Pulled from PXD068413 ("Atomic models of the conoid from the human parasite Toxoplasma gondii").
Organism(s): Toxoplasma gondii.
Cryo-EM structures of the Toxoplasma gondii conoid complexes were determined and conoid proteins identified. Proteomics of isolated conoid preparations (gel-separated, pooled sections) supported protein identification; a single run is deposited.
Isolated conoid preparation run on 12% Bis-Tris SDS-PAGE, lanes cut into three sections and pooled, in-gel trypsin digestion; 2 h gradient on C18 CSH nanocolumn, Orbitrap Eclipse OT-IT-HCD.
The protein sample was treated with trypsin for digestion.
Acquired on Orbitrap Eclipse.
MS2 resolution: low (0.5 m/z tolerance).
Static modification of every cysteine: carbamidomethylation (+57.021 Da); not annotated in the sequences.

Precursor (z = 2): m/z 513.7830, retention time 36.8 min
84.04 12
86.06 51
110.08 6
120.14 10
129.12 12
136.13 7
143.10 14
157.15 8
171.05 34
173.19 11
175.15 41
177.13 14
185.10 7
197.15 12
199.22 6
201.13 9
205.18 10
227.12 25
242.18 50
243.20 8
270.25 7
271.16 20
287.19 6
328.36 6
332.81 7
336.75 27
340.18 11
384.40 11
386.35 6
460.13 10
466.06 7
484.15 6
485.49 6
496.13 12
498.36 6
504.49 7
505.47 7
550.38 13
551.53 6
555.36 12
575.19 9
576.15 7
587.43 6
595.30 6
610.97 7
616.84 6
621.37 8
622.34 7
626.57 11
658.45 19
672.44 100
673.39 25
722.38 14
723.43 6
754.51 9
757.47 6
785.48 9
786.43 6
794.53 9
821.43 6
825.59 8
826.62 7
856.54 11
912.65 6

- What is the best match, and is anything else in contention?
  {"GLALPAEEAR": "secure, 99%"}

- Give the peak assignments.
  86.06: imm(L/I), 143.10: a2, 157.15: y1-H2O, 171.05: b2, 175.15: y1, 242.18: b3, 336.75: y6++, 485.49: y9++, 575.19: y5, 672.44: y6, 673.39: y6 13C, 785.48: y7, 856.54: y8

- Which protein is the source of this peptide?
  Uncharacterized protein (TGME49_269290, S8GIN8), residues 1260 to 1269.